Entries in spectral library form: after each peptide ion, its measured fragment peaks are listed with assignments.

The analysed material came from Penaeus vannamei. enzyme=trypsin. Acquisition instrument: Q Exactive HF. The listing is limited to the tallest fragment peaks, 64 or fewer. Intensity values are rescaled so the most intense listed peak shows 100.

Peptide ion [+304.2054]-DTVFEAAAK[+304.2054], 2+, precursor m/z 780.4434
102.055	9	Imm-E
110.071	38	?
136.076	20	?
139.086	19	?
141.093	57	?
143.082	12	?
143.100	23	?
145.100	24	?
147.076	15	?
147.110	59	?
149.116	23	?
157.097	10	?
159.091	17	?
159.104	31	?
160.087	9	?
163.111	20	?
175.119	23	?
186.104	10	?
201.182	68	?
203.184	100	?
205.190	38	?
216.098	14	?
219.192	51	?
221.194	75	?
223.201	29	?
226.082	14	?
233.129	9	?
244.092	46	?
273.135	9	?
305.207	39	?
319.188	9	?
323.217	14	?
358.135	22	?
420.233	85	b_1
426.151	11	?
434.254	9	?
451.313	74	y_1
452.326	9	?
503.270	10	b_2-H2O
521.282	28	b_2
522.351	17	y_2
543.232	9	?
570.348	10	?
592.356	11	a_3
593.385	15	y_3
620.350	37	b_3
664.424	14	y_4
721.897	10	?
722.399	11	?
762.393	20	?
767.420	18	b_4
771.438	13	precursor-H2O++
793.470	10	y_5
886.376	9	?
896.461	27	b_5
940.537	16	y_6
957.411	11	?
967.501	18	b_6
1038.535	18	b_7
1109.575	25	b_8
1140.654	12	y_8
1255.678	53	?
1339.692	9	?
1413.775	12	?
Assignment confidence: 99%

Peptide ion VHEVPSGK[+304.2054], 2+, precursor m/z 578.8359
110.071	27	Imm-H
139.086	9	?
141.093	14	?
143.099	12	?
145.100	10	?
145.110	8	?
147.110	11	?
149.045	5	?
149.117	7	?
153.108	4	?
157.097	12	?
158.081	11	?
159.104	19	?
160.088	18	?
161.110	7	?
163.098	6	?
163.111	12	?
166.061	23	?
167.056	5	?
175.120	9	?
201.182	33	?
203.184	16	?
205.190	9	?
209.140	11	a_2
219.193	30	?
220.107	17	?
221.194	12	?
223.200	7	?
237.134	64	b_2
239.093	10	?
267.109	9	?
285.009	9	?
299.062	8	?
305.209	14	?
317.173	5	?
321.201	7	?
323.218	11	?
348.165	14	b_3-H2O
355.069	14	?
356.070	15	?
357.067	10	?
362.228	5	?
366.177	100	b_3
394.171	8	?
405.269	7	?
422.249	39	?
437.252	5	a_4
451.315	17	y_1
456.224	6	?
465.244	13	b_4
474.241	5	?
476.286	5	?
508.338	5	y_2
518.320	6	?
529.306	5	?
547.798	9	?
560.340	4	?
561.347	5	?
562.352	9	?
595.371	7	y_3
692.423	66	y_4
791.493	11	y_5
853.400	9	?
920.542	7	y_6
Assignment confidence: 99%

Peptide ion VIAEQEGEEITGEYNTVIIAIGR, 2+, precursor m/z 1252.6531
101.071	9	Imm-Q
173.092	8	internal-AE-CO
175.119	22	y_1
185.129	7	internal-IA
185.165	34	a_2
187.071	16	internal-EG
201.087	30	internal-AE
213.160	43	b_2
215.114	9	y_2-NH3
218.114	6	?
232.140	78	y_2
240.098	22	internal-EQ-H2O
241.080	9	?
253.079	11	?
258.109	38	internal-EQ
284.197	27	b_3
298.103	14	internal-EGE-H2O
314.172	8	internal-IAE
315.129	7	internal-QEG
316.113	15	internal-EGE
329.145	30	internal-AEQ
345.224	33	y_3
357.177	7	?
369.139	12	internal-EQE-H2O
385.244	7	a_4
387.148	8	internal-EQE
409.135	7	?
413.239	17	b_4
416.261	100	y_4
426.160	9	?
427.146	14	?
428.214	7	?
430.266	7	?
442.227	8	internal-IAEQ
444.172	8	internal-EQEG
445.156	8	internal-EGEE
458.187	18	internal-AEQE
529.346	60	y_5
538.177	6	?
541.301	9	b_5
555.204	10	?
556.191	10	?
557.263	7	?
573.215	10	?
642.431	54	y_6
644.252	7	?
670.343	11	b_6
741.498	13	y_7
773.294	8	?
842.548	11	y_8
856.392	9	?
886.377	6	?
956.592	16	y_9
957.611	6	?
985.446	12	b_9
1119.656	30	y_10
1248.699	11	y_11
1305.718	56	y_12
1406.764	74	y_13
1519.850	26	y_14
1648.891	19	y_15
1834.967	18	y_17
1836.920	6	?
1964.984	6	?
Assignment confidence: 99%

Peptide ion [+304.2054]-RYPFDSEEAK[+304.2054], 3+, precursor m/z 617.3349
102.055	6	Imm-E
110.072	76	?
136.075	5	Imm-Y
138.066	4	?
141.093	6	?
143.099	10	?
145.099	9	?
145.110	4	?
147.110	8	?
153.107	4	?
156.077	6	?
158.080	4	?
160.088	6	?
161.110	5	?
163.111	11	?
175.119	14	?
188.110	5	?
201.087	4	?
201.182	29	?
203.183	7	?
219.193	26	?
219.691	4	?
221.193	5	?
231.159	4	b_1++
233.130	4	?
253.078	6	?
257.139	21	?
285.134	17	?
305.208	10	?
320.119	100	?
369.253	4	?
375.233	4	?
382.149	4	?
420.754	5	?
434.249	16	?
444.281	4	?
451.315	21	y_1
457.300	4	?
461.308	5	b_1
471.299	5	?
492.265	50	b_5++
497.256	4	?
522.355	12	y_2
535.779	8	b_6++
547.331	13	?
586.310	7	?
589.319	5	?
600.301	12	b_7++
607.356	7	b_2-NH3
611.332	7	precursor-H2O+++
651.398	5	y_3
664.825	18	b_8++
700.346	6	b_9++
764.384	5	?
773.397	15	?
816.398	5	?
832.450	9	?
845.441	9	?
853.446	5	?
854.451	10	?
867.473	8	y_5
947.478	18	?
983.522	9	b_5
1094.549	16	?
Assignment confidence: 99%